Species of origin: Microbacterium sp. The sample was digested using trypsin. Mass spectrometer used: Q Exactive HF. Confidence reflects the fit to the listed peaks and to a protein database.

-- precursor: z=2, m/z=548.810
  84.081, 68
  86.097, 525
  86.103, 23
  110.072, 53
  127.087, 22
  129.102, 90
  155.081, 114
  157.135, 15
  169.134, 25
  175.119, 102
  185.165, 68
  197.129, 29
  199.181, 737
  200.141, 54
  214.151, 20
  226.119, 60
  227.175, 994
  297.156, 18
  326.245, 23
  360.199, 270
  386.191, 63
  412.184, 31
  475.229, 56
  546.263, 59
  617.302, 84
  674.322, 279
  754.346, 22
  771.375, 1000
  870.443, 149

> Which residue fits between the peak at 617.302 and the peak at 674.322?
A residue mass of 57.021, that of glycine (G), matches the observed gap of 57.020.

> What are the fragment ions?
175.119 = y1 +R | 360.199 = y3 +QG | 475.229 = y4 +D | 546.263 = y5 +A | 617.302 = y6 +A | 674.322 = y7 +G | 771.375 = y8 +P | 386.191 = y8(2+) | 870.443 = y9 +V | 227.175 = b2 +LI | 326.245 = b3 +V | 754.346 = y8-17 | 199.181 = a2 | 127.087 = int PG-28 | 155.081 = int PG | 169.134 = int VP-28 | 197.129 = int VP | 226.119 = int PGA | 297.156 = int PGAA | 412.184 = int PGAAD | 86.097 = immonium L/I

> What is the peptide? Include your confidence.
LIVPGAADQGR
Match confidence: confident, 99%

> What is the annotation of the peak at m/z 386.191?
That peak, m/z 386.191, is y8(2+): the last 8 residues (PGAADQGR), charge 2+.

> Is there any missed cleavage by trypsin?
Missed cleavages: none.

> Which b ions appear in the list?
b2 and b3.